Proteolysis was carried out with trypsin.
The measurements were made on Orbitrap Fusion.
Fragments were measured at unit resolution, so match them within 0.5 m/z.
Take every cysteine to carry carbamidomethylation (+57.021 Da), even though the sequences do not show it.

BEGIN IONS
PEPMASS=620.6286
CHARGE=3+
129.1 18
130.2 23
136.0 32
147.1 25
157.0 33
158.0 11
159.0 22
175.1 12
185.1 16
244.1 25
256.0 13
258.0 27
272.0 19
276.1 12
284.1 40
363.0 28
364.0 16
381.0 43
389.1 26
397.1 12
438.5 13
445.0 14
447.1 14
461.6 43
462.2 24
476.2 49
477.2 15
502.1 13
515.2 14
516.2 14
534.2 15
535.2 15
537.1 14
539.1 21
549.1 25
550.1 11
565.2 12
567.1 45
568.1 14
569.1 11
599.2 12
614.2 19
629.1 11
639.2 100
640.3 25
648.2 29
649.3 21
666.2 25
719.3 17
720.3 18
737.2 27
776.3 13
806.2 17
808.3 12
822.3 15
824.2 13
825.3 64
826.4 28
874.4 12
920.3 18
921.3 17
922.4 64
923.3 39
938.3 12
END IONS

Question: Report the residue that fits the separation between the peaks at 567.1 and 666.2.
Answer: The two peaks differ by 99.1; this matches valine (V), residue mass 99.1.

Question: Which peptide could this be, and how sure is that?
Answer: ENHWVASNPWYSLEK, secure

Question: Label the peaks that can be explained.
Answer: y1 (147.1); y2 (276.1); y3 (389.1); y4 (476.2); y5 (639.2); y6 (825.3); y7 (922.4); y7++ (461.6); b3 (381.0); b4 (567.1); b4++ (284.1); b5 (666.2); b6 (737.2); b7 (824.2); b8 (938.3); y2-H2O (258.0); y6-NH3 (808.3); b3-H2O (363.0); b4-H2O (549.1); b5-H2O (648.2); b7-H2O (806.2); b8-H2O (920.3); a4 (539.1); Y immonium (136.0); W immonium (159.0); y4 isotope (477.2); b4 isotope (568.1); y5 isotope (640.3); y6 isotope (826.4); y7 isotope (923.3)

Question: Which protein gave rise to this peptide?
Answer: Glutathione synthetase (gshB, Q10X16), residues 65 to 79.